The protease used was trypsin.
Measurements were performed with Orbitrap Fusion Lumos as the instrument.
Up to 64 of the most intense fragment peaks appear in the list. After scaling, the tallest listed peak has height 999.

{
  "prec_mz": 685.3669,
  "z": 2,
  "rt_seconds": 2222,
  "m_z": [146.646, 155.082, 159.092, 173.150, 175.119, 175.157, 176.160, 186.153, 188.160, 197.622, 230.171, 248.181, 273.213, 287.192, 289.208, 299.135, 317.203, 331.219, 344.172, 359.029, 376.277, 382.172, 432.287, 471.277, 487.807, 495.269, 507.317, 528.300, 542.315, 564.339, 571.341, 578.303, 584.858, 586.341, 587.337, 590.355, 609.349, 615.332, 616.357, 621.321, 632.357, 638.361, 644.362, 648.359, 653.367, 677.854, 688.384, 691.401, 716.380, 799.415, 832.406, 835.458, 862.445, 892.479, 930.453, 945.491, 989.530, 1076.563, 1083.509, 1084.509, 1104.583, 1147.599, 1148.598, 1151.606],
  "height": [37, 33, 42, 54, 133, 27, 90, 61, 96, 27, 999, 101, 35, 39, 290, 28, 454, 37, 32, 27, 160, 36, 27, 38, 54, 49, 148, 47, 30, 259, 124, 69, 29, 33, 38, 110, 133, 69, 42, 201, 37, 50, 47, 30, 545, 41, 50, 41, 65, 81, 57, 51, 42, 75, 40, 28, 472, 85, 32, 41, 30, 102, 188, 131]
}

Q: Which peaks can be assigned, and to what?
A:
376.28	y1 +K[TMT6plex]
507.32	y2 +M
317.20	b1 +[TMT6plex]-S
471.28	b3 +PG
528.30	b4 +G
615.33	b5 +S
716.38	b6 +T
590.36	y3-CH4SO
691.40	y4-CH4SO
835.46	y6-CH4SO
892.48	y7-CH4SO
989.53	y8-CH4SO
799.42	b7-CH4SO
930.45	b8-CH4SO
289.21	a1
587.34	a5
688.38	a6
653.37	precursor-CH4SO++
230.17	whole tag

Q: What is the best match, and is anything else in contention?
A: [TMT6plex]-SPGGSTM[Oxidation]MK[TMT6plex]
Assignment confidence: near certain, 98%
Competing matches: none in contention

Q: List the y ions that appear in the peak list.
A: y1 and y2.